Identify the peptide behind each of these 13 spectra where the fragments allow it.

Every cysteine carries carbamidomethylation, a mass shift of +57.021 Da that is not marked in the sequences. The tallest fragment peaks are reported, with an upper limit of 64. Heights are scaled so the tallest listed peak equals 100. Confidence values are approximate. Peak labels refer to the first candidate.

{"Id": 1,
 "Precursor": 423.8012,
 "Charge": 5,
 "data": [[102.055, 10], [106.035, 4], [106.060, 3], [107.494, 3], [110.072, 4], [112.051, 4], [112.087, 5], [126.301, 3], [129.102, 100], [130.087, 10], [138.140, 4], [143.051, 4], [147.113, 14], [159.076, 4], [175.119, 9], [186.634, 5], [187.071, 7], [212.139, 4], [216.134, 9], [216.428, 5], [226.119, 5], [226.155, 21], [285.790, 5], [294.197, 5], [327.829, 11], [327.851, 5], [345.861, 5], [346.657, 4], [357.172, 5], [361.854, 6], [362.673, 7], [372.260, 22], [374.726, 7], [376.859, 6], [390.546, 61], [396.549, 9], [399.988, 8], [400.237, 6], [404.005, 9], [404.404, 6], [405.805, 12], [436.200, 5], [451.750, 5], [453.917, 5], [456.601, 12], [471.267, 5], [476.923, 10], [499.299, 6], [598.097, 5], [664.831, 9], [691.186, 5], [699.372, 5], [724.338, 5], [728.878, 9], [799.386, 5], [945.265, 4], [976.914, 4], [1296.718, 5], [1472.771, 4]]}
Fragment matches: none made
What it could be: unidentified

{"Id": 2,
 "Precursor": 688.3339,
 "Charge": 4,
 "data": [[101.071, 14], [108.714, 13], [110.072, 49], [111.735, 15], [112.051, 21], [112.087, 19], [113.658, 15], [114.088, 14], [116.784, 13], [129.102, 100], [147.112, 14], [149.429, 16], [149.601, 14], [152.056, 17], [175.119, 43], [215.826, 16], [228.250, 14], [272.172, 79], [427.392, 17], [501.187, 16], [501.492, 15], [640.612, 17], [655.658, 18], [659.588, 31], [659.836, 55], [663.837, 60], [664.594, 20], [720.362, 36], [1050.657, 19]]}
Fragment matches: none made
What it could be: no peptide assigned

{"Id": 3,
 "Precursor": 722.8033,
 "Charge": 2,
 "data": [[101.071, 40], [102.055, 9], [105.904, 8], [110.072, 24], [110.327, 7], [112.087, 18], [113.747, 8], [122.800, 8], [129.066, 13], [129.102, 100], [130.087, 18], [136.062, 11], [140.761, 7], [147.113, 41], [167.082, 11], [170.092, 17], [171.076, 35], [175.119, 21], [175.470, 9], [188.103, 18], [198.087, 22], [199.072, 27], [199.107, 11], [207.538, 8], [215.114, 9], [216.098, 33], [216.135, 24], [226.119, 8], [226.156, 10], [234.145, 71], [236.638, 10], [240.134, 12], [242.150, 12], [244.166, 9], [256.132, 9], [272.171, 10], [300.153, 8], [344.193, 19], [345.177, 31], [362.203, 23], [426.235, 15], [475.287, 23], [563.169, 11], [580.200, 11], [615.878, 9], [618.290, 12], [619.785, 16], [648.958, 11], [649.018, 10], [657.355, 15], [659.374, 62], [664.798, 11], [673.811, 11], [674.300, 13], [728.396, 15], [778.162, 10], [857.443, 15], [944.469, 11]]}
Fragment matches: none made
What it could be: unassigned

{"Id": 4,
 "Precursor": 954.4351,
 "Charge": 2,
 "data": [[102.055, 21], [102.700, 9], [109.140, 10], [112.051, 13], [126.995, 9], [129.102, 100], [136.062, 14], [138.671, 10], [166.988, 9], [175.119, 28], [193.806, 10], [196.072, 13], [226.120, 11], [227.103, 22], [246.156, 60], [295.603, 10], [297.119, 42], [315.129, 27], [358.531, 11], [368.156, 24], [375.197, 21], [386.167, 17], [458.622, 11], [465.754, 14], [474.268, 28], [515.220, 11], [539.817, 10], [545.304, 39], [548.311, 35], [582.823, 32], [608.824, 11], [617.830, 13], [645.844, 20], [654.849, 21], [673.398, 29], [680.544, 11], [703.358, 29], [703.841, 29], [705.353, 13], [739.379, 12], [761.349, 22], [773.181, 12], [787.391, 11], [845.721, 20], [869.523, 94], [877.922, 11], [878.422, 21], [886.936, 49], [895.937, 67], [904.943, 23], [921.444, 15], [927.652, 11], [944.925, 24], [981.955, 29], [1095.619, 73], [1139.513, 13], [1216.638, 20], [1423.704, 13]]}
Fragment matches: none made
What it could be: not identified

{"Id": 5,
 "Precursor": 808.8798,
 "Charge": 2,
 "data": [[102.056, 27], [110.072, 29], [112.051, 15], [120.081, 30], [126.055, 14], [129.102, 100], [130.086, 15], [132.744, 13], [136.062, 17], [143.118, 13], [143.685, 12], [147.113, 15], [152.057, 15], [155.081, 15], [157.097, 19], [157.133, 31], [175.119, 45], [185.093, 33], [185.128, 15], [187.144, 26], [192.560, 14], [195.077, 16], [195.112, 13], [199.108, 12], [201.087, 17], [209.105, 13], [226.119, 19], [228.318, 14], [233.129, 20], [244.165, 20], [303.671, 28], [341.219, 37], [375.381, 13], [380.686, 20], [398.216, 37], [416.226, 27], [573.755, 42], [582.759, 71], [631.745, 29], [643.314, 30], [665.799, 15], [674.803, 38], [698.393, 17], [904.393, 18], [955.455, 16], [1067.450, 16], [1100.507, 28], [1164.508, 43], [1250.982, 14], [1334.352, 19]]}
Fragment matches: none made
What it could be: unassigned

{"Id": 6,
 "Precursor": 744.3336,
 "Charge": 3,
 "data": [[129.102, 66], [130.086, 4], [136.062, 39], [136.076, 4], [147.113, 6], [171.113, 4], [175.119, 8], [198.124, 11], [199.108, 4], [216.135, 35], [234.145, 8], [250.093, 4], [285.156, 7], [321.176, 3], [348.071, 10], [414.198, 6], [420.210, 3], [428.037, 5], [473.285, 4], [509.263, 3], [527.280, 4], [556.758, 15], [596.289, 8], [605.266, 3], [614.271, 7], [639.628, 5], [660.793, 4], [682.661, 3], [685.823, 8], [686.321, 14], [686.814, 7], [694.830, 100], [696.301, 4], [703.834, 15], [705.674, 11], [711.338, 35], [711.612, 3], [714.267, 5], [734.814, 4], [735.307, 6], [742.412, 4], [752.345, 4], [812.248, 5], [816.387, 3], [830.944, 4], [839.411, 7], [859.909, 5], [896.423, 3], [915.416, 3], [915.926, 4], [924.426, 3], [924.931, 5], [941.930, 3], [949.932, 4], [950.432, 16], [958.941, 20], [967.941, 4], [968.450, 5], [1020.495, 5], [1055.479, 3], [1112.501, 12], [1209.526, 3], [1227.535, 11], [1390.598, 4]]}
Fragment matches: none made
What it could be: no reliable match

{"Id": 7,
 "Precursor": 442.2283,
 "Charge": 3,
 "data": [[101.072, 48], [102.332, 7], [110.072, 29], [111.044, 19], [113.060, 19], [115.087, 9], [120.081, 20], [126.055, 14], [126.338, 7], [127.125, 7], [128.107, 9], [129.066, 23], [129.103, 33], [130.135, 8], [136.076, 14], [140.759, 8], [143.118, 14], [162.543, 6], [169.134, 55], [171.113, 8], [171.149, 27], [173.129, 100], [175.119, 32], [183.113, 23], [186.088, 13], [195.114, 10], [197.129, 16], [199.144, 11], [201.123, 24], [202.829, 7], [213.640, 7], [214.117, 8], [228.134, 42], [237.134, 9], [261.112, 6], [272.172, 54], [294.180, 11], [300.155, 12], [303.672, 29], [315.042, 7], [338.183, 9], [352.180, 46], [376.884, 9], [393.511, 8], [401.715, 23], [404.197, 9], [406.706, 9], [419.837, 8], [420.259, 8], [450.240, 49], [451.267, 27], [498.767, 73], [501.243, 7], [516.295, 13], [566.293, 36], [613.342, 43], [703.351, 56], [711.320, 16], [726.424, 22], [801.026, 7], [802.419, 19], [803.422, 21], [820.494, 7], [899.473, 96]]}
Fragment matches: none made
What it could be: unassigned

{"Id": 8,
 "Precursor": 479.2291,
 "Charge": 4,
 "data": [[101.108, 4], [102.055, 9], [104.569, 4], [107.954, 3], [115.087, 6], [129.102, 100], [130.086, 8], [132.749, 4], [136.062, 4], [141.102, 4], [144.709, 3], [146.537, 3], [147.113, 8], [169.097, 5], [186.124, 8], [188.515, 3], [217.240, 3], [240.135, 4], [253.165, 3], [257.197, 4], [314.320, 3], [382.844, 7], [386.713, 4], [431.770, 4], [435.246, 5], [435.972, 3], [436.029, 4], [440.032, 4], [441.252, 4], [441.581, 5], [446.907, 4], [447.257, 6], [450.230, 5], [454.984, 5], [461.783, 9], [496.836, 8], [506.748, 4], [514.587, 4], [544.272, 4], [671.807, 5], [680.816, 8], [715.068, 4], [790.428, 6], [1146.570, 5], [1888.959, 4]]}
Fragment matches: none made
What it could be: unassigned

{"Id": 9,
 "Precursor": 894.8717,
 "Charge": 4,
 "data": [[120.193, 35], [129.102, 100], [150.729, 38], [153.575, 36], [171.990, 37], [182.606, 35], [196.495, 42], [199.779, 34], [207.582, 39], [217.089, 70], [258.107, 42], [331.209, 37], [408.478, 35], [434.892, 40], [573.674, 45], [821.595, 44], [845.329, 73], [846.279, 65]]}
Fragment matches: none made
What it could be: unidentified

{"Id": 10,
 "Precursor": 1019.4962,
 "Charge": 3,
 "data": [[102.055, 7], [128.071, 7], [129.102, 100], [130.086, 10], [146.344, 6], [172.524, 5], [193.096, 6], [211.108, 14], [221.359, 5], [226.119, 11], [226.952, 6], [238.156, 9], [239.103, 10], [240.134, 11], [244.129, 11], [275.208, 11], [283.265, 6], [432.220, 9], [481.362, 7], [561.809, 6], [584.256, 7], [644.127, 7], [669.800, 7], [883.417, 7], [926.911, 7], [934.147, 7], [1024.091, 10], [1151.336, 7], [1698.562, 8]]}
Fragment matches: none made
What it could be: unknown

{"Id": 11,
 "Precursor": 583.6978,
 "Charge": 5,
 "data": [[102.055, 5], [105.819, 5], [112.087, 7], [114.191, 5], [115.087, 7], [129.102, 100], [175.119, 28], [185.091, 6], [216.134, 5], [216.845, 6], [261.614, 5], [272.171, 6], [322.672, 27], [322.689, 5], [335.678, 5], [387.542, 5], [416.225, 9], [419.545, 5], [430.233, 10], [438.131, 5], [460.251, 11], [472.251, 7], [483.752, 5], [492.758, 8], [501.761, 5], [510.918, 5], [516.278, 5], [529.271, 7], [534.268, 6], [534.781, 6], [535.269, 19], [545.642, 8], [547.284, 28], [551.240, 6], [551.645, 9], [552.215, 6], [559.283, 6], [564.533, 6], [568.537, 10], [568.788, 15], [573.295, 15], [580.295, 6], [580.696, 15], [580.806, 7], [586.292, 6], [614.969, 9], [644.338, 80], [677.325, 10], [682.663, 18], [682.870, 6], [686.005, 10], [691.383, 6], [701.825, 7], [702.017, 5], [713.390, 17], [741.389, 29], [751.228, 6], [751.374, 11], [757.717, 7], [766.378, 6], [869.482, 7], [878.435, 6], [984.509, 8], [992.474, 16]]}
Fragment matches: none made
What it could be: no confident match

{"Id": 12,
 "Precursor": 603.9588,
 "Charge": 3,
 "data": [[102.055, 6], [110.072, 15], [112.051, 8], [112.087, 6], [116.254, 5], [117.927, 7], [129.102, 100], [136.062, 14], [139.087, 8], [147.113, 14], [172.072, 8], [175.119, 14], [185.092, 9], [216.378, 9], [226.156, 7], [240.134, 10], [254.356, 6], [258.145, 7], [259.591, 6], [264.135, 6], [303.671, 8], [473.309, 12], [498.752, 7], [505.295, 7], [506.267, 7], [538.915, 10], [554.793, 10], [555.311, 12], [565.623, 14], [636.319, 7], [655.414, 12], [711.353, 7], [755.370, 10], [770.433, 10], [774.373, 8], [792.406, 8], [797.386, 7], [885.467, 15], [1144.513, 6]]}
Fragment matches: none made
What it could be: not identified

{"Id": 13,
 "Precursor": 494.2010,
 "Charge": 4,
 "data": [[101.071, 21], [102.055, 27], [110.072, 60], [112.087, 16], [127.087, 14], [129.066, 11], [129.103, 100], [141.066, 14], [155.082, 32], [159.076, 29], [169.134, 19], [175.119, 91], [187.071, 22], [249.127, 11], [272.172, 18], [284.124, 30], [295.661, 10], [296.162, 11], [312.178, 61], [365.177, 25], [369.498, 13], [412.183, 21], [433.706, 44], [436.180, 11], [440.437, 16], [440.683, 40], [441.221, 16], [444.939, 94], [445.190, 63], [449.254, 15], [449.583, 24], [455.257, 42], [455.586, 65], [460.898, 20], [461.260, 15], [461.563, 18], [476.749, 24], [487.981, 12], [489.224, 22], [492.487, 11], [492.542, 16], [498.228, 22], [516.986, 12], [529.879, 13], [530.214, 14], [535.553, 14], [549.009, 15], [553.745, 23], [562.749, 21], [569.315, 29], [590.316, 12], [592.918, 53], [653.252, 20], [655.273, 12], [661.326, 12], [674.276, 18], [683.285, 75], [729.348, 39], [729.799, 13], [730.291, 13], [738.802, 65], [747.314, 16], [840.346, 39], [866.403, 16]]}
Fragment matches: {"y1": 175.119, "y2": 312.178, "y3": 441.221, "y4": 569.315, "y5": 729.348, "y5++": 365.177, "y6": 866.403, "y6++": 433.706, "y7++": 498.228, "y8++": 562.749, "y7-H2O++": 489.224, "y8-H2O++": 553.745, "y11-H3PO4++": 683.285, "y12-H3PO4++": 747.314, "y14-H3PO4++": 840.346, "a2": 169.134, "int(PGE)": 284.124, "int(PGEQ)": 412.183, "Imm-Q": 101.071, "Imm-E": 102.055, "Imm-H": 110.072, "Imm-R-NH3": 112.087}
What it could be: {"VPGEQGS[Phospho]DEEHCKEHR": 0.99}
Molecular formula: C75H117N26O33PS
Share of listed intensity explained: 41%

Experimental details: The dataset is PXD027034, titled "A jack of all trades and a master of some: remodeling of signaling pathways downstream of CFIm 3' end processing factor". Sample organism: Homo sapiens. The spectra were recorded on Q Exactive HF.